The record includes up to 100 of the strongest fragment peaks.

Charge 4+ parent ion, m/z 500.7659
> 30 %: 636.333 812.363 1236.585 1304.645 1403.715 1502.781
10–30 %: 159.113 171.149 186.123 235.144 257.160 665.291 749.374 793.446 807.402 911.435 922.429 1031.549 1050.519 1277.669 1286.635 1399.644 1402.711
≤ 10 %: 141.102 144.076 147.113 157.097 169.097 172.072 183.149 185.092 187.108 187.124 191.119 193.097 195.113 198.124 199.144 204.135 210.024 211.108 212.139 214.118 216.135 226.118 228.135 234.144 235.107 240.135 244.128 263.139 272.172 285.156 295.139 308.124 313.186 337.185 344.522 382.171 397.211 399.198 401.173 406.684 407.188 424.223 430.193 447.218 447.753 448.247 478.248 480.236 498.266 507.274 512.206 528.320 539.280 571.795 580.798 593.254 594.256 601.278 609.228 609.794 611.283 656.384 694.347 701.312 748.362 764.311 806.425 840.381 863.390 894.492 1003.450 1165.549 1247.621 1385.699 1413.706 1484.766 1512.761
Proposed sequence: (+57.02)-NLNVVVGSEHTHGAQKPR
Assignment confidence: probable, 85%
Modified residues: carbamidomethylation on the N-terminus | Molecular formula: C84H138N30O27 | Theoretical neutral mass: 1999.0348 Da | Share of listed intensity explained: 47% | Cleavages seen: 14 of 17 | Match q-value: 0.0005 | Protein's organism: Flavobacterium johnsoniae | Precursor neutral mass: 1999.034 Da | Residues the ladder does not order: G13-A14, Q15-K16, P17-R18
Identified fragments: 144.076 a1, 157.097 int VG, 171.149 int VV-CO, 172.072 b1, 186.123 int NV-CO, 187.124 int NV-CO iso1, 199.144 int VV, 214.118 int NV, 226.118 int VGS-H2O, 228.135 int LN, 244.128 int VGS, 257.160 a2, 272.172 y2, 285.156 b2, 313.186 int NVV, 344.522 y9 3+, 382.171 b3-NH3, 399.198 b3, 447.753 y8 2+, 498.266 b4, 507.274 y9-H2O 2+, 528.320 y4, 571.795 y10-H2O 2+, 580.798 y10 2+, 656.384 y6, 793.446 y7, 894.492 y8, 1031.549 y9, 1247.621 y11, 1286.635 y12-H2O, 1304.645 y12, 1385.699 y13-H2O, 1403.715 y13, 1484.766 y14-H2O, 1502.781 y14

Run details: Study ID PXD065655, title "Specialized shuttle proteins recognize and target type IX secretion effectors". Sample: Flavobacterium johnsoniae. Cells cross-linked with DSSO, lysed in DDM, anti-GFP agarose pull-down, short SDS-PAGE stacking, in-gel trypsin digest; nanoLC C18 50 cm, Q Exactive Plus, data-dependent top-10 HCD, label-free quantification. Recorded for this sample: strain: CJ1827 (streptomycin-resistant derivative of ATCC 17061); material: cell lysate; medium: Casitone Yeast Extract (CYE); extract: anti-GFP co-immunoprecipitation after DSSO cross-linking. The proteins were cleaved with trypsin. Data acquired on Q Exactive Plus. Multiply charged fragments may be listed at their singly charged m/z, since the data were charge-deconvoluted.